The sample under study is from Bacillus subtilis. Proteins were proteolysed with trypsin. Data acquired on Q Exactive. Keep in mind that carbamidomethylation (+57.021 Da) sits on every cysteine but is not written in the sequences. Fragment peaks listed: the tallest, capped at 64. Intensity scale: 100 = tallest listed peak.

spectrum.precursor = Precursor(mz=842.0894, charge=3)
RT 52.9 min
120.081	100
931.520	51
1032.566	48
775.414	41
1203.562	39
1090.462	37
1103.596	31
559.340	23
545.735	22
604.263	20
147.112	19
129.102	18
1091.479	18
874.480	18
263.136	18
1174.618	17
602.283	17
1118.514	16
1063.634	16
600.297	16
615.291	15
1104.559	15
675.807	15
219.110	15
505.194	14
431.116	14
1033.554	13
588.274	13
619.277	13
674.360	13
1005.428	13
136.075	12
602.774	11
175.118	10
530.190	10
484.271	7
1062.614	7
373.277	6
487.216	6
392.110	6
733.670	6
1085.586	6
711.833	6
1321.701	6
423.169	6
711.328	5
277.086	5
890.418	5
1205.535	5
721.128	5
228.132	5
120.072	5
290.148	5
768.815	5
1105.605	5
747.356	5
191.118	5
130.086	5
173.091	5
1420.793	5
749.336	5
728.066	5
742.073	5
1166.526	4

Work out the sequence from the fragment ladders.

Converting the precursor at m/z 842.0894 (3+) to neutral mass gives 2523.246 Da.

y series (read from the C-terminus; start 19.018, water plus a proton):
y1 147.112: +128.094 = K
y3 373.277: +226.165 = possibly L/I + L/I
y? 559.340: +186.063 = a gap that could be W, or A + D, or E + G
y? 674.360: +115.020 = D
y? 775.414: +101.054 = T
y? 874.480: +99.066 = V
y? 931.520: +57.040 = G
y? 1032.566: +101.046 = T
y? 1103.596: +71.030 = A
y? 1174.618: +71.022 = A
y? 1321.701: +147.083 = F
How far from the last y ion to MH+? 1202.55 = an unassigned stretch

With a proton (1.007) as the starting point, the b ladder from the N-terminus reads:
b2 277.086: +276.079 = a gap that could be E + M(+15.99)
b3 392.110: +115.024 = D
b4 505.194: +113.084 = L/I
b5 604.263: +99.069 = V
b? 1090.462: +486.199 = an unassigned stretch
b? 1203.562: +113.100 = L/I

Partial sequence: {276.079}DLV{486.199}LFAATGVTD{186.063}{226.165}K. L stands for leucine or isoleucine, which have the same mass.

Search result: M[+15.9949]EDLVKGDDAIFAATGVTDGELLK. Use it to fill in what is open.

276.079: M[+15.9949]E, 276.078 by calculation
486.199: KGDDA, 486.207 by calculation
186.063: GE, 186.064 by calculation
226.165: LL, 226.168 by calculation
Its calculated mass is 2523.241 Da, and the precursor gives 2523.246.

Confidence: 99%
Marked peaks: Imm-F (120.081), y1-H2O+ (129.102), y1-NH3+ (130.086), y1+ (147.112), internal AT (173.091), internal FA-CO (191.118), internal FA (219.110), b2+ (277.086), internal FAA (290.148), y3+ (373.277), b3+ (392.110), b4+ (505.194), b10++ (545.735), y5+ (559.340), b11++ (602.283), b5+ (604.263), y6+ (674.360), b12++ (675.807), b13++ (711.328), b13++ isotope (711.833), y7+ (775.414), y8+ (874.480), y9+ (931.520), y10+ (1032.566), y11-H2O+ (1085.586), b10+ (1090.462), y11+ (1103.596), y12+ (1174.618), b11+ (1203.562), y13+ (1321.701)